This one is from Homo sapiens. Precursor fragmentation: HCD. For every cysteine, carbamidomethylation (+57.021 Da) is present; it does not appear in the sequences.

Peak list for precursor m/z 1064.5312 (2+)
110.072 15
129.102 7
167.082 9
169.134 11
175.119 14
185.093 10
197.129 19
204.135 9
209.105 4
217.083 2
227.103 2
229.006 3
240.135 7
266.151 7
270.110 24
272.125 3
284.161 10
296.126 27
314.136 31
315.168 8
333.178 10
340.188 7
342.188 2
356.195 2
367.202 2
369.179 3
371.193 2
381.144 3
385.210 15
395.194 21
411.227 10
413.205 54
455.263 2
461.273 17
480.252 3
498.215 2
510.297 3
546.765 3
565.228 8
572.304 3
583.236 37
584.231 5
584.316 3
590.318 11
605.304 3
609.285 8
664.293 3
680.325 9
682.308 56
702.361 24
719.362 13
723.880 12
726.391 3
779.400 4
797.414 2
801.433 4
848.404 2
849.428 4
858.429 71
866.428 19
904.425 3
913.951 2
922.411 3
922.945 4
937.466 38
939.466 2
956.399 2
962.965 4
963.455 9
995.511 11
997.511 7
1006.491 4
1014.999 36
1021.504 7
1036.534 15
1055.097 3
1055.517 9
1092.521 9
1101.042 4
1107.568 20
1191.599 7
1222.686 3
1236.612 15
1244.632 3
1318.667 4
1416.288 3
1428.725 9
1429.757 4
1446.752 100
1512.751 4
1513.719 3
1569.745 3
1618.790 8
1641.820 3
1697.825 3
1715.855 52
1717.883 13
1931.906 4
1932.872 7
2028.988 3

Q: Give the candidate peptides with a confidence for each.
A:
1) VPSEPGDPLEAVAFEEKEGK (confidence 99%)

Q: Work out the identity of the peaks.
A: 129.102 = y1-H2O, 167.082 = int PS-H2O, 169.134 = a2, 185.093 = int PS, 197.129 = b2, 204.135 = y2, 217.083 = int SE, 227.103 = int EP, 266.151 = b3-H2O, 270.110 = int PGD, 284.161 = b3, 296.126 = int PSE-H2O, 314.136 = int PSE, 315.168 = y3-H2O, 333.178 = y3, 340.188 = int PLE, 371.193 = int EAVA, 385.210 = a4, 395.194 = b4-H2O, 411.227 = int PLEA, 413.205 = b4, 461.273 = y4, 510.297 = int PLEAV, 572.304 = y5-H2O, 583.236 = int PSEPGD, 590.318 = y5, 609.285 = int PGDPLE, 664.293 = b7-H2O, 682.308 = b7, 719.362 = y6, 723.880 = y13^2+, 849.428 = y16-H2O^2+, 858.429 = y16^2+, 866.428 = y7, 913.951 = y17-H2O^2+, 922.945 = y17^2+, 937.466 = y8, 962.965 = b18^2+, 1006.491 = y19-NH3^2+, 1014.999 = y19^2+, 1036.534 = y9, 1055.517 = precursor-H2O^2+, 1092.521 = b11, 1107.568 = y10, 1191.599 = b12, 1236.612 = y11, 1244.632 = b13-H2O, 1428.725 = y13-H2O, 1446.752 = y13, 1618.790 = y15, 1697.825 = y16-H2O, 1715.855 = y16, 1931.906 = y18, 2028.988 = y19

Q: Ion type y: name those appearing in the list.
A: y2, y3, y4, y5, y6, y7, y8, y9, y10, y11, y13, y15, y16, y17, y18 and y19.

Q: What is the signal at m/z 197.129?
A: m/z 197.129 is labelled b2, which refers to the first 2 residues (VP), charge 1+.